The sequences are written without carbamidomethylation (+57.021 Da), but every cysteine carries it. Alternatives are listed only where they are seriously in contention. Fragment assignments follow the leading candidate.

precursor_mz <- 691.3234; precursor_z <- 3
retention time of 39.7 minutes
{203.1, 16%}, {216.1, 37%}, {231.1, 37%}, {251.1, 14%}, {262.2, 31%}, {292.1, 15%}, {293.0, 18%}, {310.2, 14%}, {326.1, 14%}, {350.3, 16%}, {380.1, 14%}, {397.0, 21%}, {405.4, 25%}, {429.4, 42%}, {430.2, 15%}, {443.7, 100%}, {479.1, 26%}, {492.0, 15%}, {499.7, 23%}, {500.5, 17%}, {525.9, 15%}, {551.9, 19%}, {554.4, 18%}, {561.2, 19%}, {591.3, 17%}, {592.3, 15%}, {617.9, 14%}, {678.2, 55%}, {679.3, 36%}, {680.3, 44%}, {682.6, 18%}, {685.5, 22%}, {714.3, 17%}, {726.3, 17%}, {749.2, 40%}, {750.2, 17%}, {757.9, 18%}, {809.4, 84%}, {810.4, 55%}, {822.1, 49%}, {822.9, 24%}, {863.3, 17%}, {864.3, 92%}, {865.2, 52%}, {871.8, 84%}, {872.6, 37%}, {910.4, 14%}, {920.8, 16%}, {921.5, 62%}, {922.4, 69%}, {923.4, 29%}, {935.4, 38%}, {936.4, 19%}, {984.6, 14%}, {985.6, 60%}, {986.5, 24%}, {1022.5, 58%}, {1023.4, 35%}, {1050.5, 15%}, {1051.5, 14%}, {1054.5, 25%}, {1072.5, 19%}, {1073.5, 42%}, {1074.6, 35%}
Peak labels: 262.2: y_2+ +SR; 591.3: y_5+ +VDD; 678.2: y_6+ +S; 749.2: y_7+ +A; 864.3: y_8+ +N(+0.98); 935.4: y_9+ +A; 1022.5: y_10+ +S; 251.1: b_2+ +IH; 350.3: b_3+ +V; 680.3: b_6+ +SDQ; 809.4: b_7+ +E; 922.4: b_8+ +L; 1050.5: b_9+ +Q; 525.9: b_9++; 685.5: precursor-H2O+++; 750.2: y_7+ isotope; 810.4: b_7+ isotope; 865.2: y_8+ isotope; 923.4: b_8+ isotope; 936.4: y_9+ isotope; 1023.4: y_10+ isotope
Top candidate: IHVSDQELQSAN(+0.98)ASVDDSR
Estimated confidence: 0.90
Modifications: deamidation on N12; Molecular formula: C83H134N26O36; Precursor error: +1.4 ppm; Matched intensity: 41%; Bond coverage: 12 of 18; Order not shown by the fragments: I1-H2, S4-Q6, V15-D17, S18-R19

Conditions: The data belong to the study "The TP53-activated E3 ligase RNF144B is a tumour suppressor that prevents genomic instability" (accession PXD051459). Material from Mus musculus was analysed. Sample conditions: material: oncogene-expressing (E1A, HRas G12V) mouse embryonic fibroblasts; genotype: Rnf144b knockdown (shRNA); medium: DMEM with 10% FBS. Proteins were proteolysed with trypsin. Spectra were recorded on Orbitrap Eclipse using HCD fragmentation. The fragment scans are low resolution (about ±0.5 m/z).